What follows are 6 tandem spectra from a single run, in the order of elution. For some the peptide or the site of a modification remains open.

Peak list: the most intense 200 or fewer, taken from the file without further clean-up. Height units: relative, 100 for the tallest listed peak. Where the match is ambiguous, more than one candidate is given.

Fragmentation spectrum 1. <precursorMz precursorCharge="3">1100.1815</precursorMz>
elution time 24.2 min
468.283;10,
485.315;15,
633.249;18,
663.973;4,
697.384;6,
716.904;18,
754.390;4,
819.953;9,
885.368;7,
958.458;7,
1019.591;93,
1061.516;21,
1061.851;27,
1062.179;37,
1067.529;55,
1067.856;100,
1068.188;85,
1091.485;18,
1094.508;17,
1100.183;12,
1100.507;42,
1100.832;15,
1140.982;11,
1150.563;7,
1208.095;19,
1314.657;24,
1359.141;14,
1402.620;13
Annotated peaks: 485.32 -> y4, 697.38 -> y6 +PD, 1019.59 -> y9 +PPK, 716.90 -> y13^2, 1402.62 -> b12, 468.28 -> y4-NH3, 819.95 -> y15-H3PO4^2, 1150.56 -> y20-H3PO4^2, 1314.66 -> y23-H3PO4^2, 1091.49 -> b19-H3PO4^2, 1067.53 -> parent-H3PO4^3, 1094.51 -> parent-NH3^3, 1067.86 -> parent-H3PO4^3 iso1, 1068.19 -> parent-H3PO4^3 iso2
ID: SLENETLNKEEDC(+57.02)HS(+79.97)PTSKPPKPDQPLK - very likely, 85%

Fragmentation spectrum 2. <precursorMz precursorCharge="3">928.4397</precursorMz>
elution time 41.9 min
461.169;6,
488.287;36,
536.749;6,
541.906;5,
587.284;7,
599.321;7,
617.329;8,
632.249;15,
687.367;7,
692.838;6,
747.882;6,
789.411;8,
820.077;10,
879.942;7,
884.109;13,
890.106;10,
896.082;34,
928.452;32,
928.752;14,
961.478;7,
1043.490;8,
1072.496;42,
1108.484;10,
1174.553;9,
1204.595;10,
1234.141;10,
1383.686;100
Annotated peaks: 488.29 -> y4, 617.33 -> y5 +E, 1072.50 -> y9, 536.75 -> y9^2, 587.28 -> y10^2 +T, 1383.69 -> y12 +PL, 599.32 -> y5-H2O, 747.88 -> y13-NH3^2, 1174.55 -> b11-H3PO4
ID: S(+79.97)PTSPSHLTHFKPLTPDQDEPPFK - toss-up, 40% / SPTS(+79.97)PSHLTHFKPLTPDQDEPPFK - long shot, 30% / SPTSPS(+79.97)HLTHFKPLTPDQDEPPFK - long shot, 5% / SPT(+79.97)SPSHLTHFKPLTPDQDEPPFK - long shot, 5%

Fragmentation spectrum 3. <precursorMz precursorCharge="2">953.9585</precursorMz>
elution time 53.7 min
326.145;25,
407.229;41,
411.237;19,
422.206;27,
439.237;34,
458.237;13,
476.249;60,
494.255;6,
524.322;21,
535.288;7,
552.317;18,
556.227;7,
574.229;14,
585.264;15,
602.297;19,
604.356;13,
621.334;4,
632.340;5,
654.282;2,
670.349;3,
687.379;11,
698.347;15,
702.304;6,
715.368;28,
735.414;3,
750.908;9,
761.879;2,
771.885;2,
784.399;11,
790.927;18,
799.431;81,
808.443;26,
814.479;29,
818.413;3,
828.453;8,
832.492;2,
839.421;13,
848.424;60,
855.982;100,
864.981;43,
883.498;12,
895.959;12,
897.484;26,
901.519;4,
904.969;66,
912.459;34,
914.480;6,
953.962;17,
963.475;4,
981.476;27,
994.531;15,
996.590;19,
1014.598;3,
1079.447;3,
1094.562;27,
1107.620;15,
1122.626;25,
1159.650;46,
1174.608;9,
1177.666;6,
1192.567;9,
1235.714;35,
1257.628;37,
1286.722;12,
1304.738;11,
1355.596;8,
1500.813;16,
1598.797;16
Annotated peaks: 407.23 -> y3 +PYK, 574.23 -> y4 +S(+79.97), 912.46 -> y7 +PLK, 1079.45 -> y8 +S(+79.97), 1355.60 -> y10 +YI, 439.24 -> b5, 552.32 -> b6 +I, 715.37 -> b7 +Y, 828.45 -> b8 +I, 476.25 -> y4-H3PO4, 556.23 -> y4-H2O, 604.36 -> y5-H3PO4, 814.48 -> y7-H3PO4, 981.48 -> y8-H3PO4, 1094.56 -> y9-H3PO4, 1257.63 -> y10-H3PO4, 1598.80 -> y14-H3PO4, 848.42 -> y15-H3PO4^2, 422.21 -> b5-NH3, 535.29 -> b6-NH3, 698.35 -> b7-NH3, 897.48 -> b9-H3PO4, 994.53 -> b10-H3PO4, 1107.62 -> b11-H3PO4, 1235.71 -> b12-H3PO4, 411.24 -> a5, 524.32 -> a6, 687.38 -> a7, 904.97 -> parent-H3PO4^2, 953.96 -> parent^2, 326.15 -> int PGGN, 602.30 -> int PGGNIY
ID: IPGGNIYIS(+79.97)PLKS(+79.97)PYK - near certain, 99%

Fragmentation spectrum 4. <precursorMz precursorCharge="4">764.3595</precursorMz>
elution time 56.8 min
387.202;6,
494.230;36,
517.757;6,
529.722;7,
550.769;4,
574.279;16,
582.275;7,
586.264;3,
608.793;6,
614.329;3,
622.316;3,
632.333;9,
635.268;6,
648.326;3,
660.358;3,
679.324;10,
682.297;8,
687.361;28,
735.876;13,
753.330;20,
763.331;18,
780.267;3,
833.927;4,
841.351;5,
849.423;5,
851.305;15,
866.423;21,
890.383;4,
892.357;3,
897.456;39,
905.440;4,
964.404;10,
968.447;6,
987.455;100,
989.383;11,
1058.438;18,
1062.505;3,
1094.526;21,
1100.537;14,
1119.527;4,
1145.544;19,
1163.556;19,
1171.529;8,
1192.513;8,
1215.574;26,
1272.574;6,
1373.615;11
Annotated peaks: 635.27 -> y5, 892.36 -> y7 +EQ, 574.28 -> b5, 687.36 -> b6 +I, 1062.51 -> b9 +PDY, 1163.56 -> b10 +T, 582.28 -> b10^2, 679.32 -> b12^2 +PP, 735.88 -> b13^2 +L, 1058.44 -> y9-H3PO4, 529.72 -> y9-H3PO4^2, 1171.53 -> y10-H3PO4, 586.26 -> y10-H3PO4^2, 1272.57 -> y11-H3PO4, 1373.62 -> y12-H3PO4, 897.46 -> y16-H3PO4^2, 1145.54 -> b10-H2O, 833.93 -> b15-H2O^2
ID: AHLDHIPDYTPPLLTTIS(+79.97)PEQESDER - very likely, 90%

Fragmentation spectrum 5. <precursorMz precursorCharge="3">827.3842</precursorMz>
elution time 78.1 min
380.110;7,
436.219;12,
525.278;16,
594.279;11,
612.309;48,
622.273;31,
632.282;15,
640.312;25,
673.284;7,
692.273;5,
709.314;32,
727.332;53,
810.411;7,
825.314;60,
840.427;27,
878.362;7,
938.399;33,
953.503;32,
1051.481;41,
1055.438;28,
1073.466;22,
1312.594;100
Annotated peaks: 825.31 -> y7, 938.40 -> y8 +L, 1051.48 -> y9 +L, 640.31 -> b6, 727.33 -> b7 +S, 1073.47 -> b11, 525.28 -> y5-H3PO4, 612.31 -> y6-H3PO4, 692.27 -> y6-H2O, 840.43 -> y8-H3PO4, 953.50 -> y9-H3PO4, 436.22 -> b5-H2O, 1055.44 -> b11-H2O, 1312.59 -> b14-H2O
ID: EGPLGWSSDGSLGSVLLDSPSS(+79.97)PR - toss-up, 55% / EGPLGWSSDGSLGSVLLDSPS(+79.97)SPR - long shot, 25% / EGPLGWSSDGSLGSVLLDS(+79.97)PSSPR - long shot, 5%

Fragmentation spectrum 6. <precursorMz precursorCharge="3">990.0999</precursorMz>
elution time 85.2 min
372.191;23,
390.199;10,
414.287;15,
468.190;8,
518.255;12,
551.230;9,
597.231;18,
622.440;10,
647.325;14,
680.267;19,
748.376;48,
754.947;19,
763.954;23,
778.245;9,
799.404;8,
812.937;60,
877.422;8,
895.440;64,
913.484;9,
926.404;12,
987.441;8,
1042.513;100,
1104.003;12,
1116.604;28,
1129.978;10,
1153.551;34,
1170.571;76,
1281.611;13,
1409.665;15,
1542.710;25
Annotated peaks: 647.33 -> y5, 748.38 -> y6 +T, 895.44 -> y7 +F, 1042.51 -> y8 +F, 1170.57 -> y9 +Q, 390.20 -> b3 +EFL, 877.42 -> y7-H2O, 1153.55 -> y9-NH3, 1281.61 -> y10-NH3, 1409.67 -> y11-NH3, 372.19 -> b3-H2O
ID: EFLEPDS(+79.97)WETLDQQQFFTEEELK - toss-up, 45% / EFLEPDSWET(+79.97)LDQQQFFTEEELK - toss-up, 40%

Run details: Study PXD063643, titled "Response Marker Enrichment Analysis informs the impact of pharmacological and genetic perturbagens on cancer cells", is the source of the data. Taxonomy: Homo sapiens. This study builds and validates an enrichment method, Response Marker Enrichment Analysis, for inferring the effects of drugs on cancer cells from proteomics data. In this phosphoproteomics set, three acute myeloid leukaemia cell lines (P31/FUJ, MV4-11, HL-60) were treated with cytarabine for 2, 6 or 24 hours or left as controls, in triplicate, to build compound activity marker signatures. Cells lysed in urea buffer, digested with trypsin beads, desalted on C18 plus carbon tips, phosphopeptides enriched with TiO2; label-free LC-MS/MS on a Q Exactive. Recorded for this sample: strain: MV4-11; material: acute myeloid leukaemia cell line cells; health: acute myeloid leukaemia; treatment: cytarabine; dose: 2 µM; time: 2 h; extract: phosphopeptide enrichment (TiO2). The proteins were cleaved with trypsin. Measurements were performed with Q Exactive as the instrument.